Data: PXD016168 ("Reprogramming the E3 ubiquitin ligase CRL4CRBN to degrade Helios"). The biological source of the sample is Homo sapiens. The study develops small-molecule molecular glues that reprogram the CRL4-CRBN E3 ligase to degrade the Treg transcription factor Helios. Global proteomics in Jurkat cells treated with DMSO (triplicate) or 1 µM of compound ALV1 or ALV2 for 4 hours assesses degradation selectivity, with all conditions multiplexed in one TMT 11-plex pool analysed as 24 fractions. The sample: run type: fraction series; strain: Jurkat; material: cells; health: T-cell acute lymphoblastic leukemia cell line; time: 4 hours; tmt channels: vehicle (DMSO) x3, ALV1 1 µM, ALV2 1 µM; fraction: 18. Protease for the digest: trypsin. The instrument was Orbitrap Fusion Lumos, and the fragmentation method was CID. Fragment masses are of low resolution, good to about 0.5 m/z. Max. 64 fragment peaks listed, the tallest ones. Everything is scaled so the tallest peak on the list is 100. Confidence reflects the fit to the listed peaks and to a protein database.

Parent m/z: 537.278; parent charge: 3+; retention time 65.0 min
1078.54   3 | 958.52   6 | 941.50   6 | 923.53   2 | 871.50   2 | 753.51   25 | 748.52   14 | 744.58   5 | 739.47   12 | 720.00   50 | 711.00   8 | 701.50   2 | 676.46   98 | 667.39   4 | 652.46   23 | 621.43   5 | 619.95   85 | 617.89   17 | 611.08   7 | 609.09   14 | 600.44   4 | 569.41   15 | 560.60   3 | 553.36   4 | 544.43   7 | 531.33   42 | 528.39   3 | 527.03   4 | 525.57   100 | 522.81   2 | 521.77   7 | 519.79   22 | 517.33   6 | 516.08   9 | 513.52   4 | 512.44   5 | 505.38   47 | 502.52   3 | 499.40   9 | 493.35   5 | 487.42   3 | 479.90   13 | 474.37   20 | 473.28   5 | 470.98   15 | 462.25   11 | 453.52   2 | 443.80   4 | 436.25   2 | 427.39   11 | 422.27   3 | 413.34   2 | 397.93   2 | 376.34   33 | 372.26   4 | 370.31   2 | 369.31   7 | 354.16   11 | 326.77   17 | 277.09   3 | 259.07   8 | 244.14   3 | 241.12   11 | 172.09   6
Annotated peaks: 376.34 y1; 505.38 y2; 652.46 y3; 326.77 y3^2; 739.47 y4; 512.44 y6^2; 619.95 y8^2; 676.46 y9^2; 720.00 y10^2; 748.52 y11^2; 499.40 y11^3; 172.09 b2; 259.07 b3; 372.26 b4; 473.28 b5; 871.50 b8; 436.25 b8^2; 958.52 b9; 479.90 b9^2; 553.36 b10^2; 617.89 b11^2; 487.42 y2-H2O; 241.12 b3-H2O; 427.39 b8-H2O^2; 470.98 b9-H2O^2; 609.09 b11-H2O^2; 569.41 y7^2 or b6-H2O; 531.33 precursor-H2O^3
Hits:
* NGSLTNHFSFEK(tmt) (0.99)
Mods: a TMT 6/10/11-plex tag on K12 | Explained intensity: 64% | Bonds covered: 10 of 11 | Protein match: Trifunctional purine biosynthetic protein adenosine-3 (GART, P22102) | Position in protein: 794-805 | Taxon: Homo sapiens | Observed mass: 1608.812 Da | Stretches of unproven order: H7-F8